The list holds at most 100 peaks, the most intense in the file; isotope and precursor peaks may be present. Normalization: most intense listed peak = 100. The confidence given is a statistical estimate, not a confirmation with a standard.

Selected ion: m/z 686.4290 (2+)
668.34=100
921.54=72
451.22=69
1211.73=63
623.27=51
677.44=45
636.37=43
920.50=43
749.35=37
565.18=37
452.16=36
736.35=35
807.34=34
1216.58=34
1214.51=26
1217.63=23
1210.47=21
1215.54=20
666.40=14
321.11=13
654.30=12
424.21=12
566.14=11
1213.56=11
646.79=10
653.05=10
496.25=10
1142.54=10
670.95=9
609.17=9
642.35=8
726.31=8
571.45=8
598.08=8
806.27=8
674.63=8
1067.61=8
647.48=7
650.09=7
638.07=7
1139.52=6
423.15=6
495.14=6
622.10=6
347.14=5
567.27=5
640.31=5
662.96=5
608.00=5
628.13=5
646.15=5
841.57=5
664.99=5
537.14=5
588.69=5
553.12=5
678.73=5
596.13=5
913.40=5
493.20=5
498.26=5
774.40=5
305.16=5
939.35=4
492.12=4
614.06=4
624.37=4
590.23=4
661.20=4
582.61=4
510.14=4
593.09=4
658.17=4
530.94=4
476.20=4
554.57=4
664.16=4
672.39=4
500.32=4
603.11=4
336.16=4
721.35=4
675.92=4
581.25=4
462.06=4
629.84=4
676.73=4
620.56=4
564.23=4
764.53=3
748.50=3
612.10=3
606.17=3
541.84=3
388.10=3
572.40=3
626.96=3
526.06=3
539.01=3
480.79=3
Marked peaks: {"451.22": "y1", "623.27": "y3", "736.35": "y4", "807.34": "y5", "920.50": "y6", "565.18": "b2", "636.37": "b3", "749.35": "b4", "921.54": "b6", "424.21": "a1", "721.35": "a4", "677.44": "prec-H2O++", "624.37": "y3 isotope"}
Rank 1: [TMTpro]-FLALGDK[TMTpro] (confident, 99%)
Chemical formula: C52[13C]14H108N10[15N]4O16
Monoisotopic mass: 1370.8419 Da
Precursor mass error: +1.1 ppm
Intensity explained: 39%
Bonds covered: 5 of 6
Protein: Phosphatidylinositol 3,4,5-trisphosphate 5-phosphatase 1 (INPP5D, Q92835)
Taxon: Homo sapiens
Residues the ladder does not order: G5-D6

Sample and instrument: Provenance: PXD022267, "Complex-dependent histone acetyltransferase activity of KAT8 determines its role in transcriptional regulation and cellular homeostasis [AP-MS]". The sample was obtained from Homo sapiens. Sample details: strain: THP-1; material: cells, anti-FLAG immunoprecipitate; treatment: anti-FLAG pull-down; mixed bait: parental, FLAG-KANSL2, FLAG-KANSL3, FLAG-KAT8. Digest: trypsin. Acquired on Orbitrap Fusion Lumos with CID. Fragment m/z values are accurate only to about 0.5.